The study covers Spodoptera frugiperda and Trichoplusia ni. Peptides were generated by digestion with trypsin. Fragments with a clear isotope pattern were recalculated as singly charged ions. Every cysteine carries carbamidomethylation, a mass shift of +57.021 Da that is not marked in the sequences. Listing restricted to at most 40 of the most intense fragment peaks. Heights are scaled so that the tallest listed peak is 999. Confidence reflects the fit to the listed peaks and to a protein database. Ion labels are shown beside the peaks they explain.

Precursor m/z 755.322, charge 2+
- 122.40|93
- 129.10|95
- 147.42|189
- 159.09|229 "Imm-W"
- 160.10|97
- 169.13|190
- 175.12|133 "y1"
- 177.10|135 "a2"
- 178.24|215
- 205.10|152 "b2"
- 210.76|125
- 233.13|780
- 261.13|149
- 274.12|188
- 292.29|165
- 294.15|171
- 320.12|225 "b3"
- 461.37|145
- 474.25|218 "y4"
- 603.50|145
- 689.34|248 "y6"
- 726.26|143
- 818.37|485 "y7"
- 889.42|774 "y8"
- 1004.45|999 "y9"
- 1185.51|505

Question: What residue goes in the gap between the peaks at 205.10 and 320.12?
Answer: A residue mass of 115.03, that of aspartate (D), matches the observed gap of 115.02.

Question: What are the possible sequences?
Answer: GFDWDAEQSPAMR (confidence 0.99)